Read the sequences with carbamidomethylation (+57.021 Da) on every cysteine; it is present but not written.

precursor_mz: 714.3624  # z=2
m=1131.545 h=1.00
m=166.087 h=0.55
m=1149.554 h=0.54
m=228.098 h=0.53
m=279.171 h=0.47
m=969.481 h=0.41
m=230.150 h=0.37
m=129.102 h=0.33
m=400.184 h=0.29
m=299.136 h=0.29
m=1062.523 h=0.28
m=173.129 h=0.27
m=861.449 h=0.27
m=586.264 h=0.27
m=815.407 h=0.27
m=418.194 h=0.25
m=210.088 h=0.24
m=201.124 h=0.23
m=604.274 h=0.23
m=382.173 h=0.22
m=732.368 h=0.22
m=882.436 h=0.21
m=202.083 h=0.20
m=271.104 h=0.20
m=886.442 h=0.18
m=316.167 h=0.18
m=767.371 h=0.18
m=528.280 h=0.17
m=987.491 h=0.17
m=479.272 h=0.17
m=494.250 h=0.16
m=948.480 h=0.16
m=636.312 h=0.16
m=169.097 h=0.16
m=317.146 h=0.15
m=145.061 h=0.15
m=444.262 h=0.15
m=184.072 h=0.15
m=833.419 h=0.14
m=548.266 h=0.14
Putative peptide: GSTATKPAFSGGSLF
Estimated probability: 99%
Precursor error: +0.7 ppm
Explained intensity: 70%
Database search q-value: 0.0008
Protein: Nucleoporin p58/p45 (npp-4, Q9XWK3)
Residues: 472-486
Order taken from the database: G1-S2, T3-A4, P7-F9
Peak identities: 145.061 -> b2, 166.087 -> y1, 169.097 -> int. PA, 173.129 -> int. SL-28, 184.072 -> int. SGG-18, 201.124 -> int. SL, 202.083 -> int. SGG, 228.098 -> b3-18, 230.150 -> int. TK, 279.171 -> y2, 299.136 -> b4-18, 316.167 -> int. PAF, 317.146 -> b4, 400.184 -> b5-18, 418.194 -> b5, 444.262 -> int. KPAF, 494.250 -> b11-18^2, 528.280 -> b6-18, 767.371 -> y8-18, 861.449 -> b9, 882.436 -> y9, 948.480 -> b10, 987.491 -> b11-18, 1062.523 -> b12, 1131.545 -> b13-18, 1149.554 -> b13

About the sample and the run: The biological material was derived from Caenorhabditis elegans. Conditions of this sample: strain: syp-4::ha(ie29); gfp::cosa-1(meIs8); genotype: HA-tagged SYP-4, GFP-tagged COSA-1; material: meiotic nuclei from germline; time: young adult (48 hours after L1); medium: peptone-enriched nematode growth medium with E. coli OP50; treatment: bait: anti-HA antibody (SYP-4::HA); extract: anti-HA immunoprecipitation, in-gel digestion. Digested with chymotrypsin.